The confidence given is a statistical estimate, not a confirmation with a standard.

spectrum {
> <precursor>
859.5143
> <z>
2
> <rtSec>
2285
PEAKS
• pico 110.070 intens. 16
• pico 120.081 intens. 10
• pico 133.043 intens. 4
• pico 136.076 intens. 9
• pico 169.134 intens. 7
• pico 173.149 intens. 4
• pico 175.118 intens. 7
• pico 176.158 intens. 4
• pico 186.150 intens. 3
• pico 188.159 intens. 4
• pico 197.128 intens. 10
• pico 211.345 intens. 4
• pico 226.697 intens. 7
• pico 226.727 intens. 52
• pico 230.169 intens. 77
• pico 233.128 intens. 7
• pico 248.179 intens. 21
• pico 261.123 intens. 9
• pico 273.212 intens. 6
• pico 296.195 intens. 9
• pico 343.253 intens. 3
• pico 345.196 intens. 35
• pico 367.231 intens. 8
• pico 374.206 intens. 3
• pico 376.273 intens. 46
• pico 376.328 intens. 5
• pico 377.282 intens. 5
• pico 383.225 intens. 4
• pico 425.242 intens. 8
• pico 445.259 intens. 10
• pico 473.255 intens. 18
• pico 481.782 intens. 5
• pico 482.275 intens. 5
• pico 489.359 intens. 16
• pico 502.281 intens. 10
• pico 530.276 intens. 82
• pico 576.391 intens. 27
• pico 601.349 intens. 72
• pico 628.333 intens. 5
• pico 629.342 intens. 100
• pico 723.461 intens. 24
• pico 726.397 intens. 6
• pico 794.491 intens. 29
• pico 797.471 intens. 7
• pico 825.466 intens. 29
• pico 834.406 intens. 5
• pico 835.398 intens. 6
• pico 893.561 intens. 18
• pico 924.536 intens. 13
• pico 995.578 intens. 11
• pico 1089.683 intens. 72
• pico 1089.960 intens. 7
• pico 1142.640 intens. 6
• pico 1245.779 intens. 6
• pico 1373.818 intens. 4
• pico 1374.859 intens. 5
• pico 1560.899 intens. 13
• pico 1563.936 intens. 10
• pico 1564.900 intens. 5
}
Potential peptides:
1) [TMT6plex]-DQGVPVVAFSLK[TMT6plex] (99%)
Mods: a TMT 6/10/11-plex tag on the N-terminus and a TMT 6/10/11-plex tag on K12; Elemental formula: C74[13C]8H134N16[15N]2O21; Cleavages seen: 11 of 11; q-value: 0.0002; Measured neutral mass: 1717.014 Da
Peak annotations: 629.342 = b4, 530.276 = b3, 230.169 = tag ion, 1089.683 = y8, 601.349 = a4, 376.273 = y1, 345.196 = b1, 825.466 = b6, 794.491 = y5, 576.391 = y3, 723.461 = y4, 473.255 = b2, 893.561 = y6, 489.359 = y2, 924.536 = b7, 995.578 = b8, 197.128 = int. VP, 120.081 = immonium F, 502.281 = a3, 445.259 = a2, 296.195 = int. VPV, 367.231 = int. PVVA, 797.471 = a6, 169.134 = int. VP-CO, 1142.640 = b9, 726.397 = b5, 1245.779 = y10, 377.282 = y1 M+1, 1373.818 = y11

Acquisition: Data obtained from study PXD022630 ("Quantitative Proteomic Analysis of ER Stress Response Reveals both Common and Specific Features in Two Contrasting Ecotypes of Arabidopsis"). The sample derives from Arabidopsis thaliana. Conditions of this sample: material: whole seedlings. Protein cleavage by trypsin. Acquisition: HCD on Q Exactive.